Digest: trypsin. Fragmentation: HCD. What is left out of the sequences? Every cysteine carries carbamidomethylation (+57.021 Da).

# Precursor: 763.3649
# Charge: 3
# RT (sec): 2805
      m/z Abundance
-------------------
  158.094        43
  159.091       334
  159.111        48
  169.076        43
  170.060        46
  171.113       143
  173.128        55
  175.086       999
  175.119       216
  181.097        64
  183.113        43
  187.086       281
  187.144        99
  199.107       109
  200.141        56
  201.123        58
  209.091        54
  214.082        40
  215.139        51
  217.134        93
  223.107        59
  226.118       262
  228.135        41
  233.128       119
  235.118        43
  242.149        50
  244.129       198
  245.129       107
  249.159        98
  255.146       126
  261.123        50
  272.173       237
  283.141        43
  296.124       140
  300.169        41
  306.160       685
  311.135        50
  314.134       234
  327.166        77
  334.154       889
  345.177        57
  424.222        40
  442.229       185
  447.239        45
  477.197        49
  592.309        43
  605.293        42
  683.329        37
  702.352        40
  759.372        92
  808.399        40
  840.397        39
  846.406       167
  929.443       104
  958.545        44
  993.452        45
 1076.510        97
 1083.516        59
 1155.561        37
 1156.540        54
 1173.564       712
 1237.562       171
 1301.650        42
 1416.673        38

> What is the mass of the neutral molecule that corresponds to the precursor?
Mass (neutral) 2287.073 Da, computed as (m/z − 1.00728) × 3.

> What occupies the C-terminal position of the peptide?
Arginine (R)

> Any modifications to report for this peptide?
Yes. Modification(s): oxidation on M11.

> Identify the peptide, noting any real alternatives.
FWIYPTDKPFM[Oxidation]SGSNTQPR [98%]

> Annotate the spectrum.
158.094	y1-NH3
159.091	imm W
175.119	y1
255.146	y2-NH3
272.173	y2
296.124	PTD-H2O internal
306.160	a2
314.134	PTD internal
327.166	TQP internal
334.154	b2
345.177	TDK internal
442.229	PTDK internal
447.239	b3
477.197	YPTD internal
683.329	y12^2
702.352	y6
759.372	y7
808.399	b6
846.406	y8
929.443	y9-CH4SO
1076.510	y10-CH4SO
1173.564	y11-CH4SO
1237.562	y11
1301.650	y12-CH4SO

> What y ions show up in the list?
y1, y2, y6, y7, y8, y11 and y12.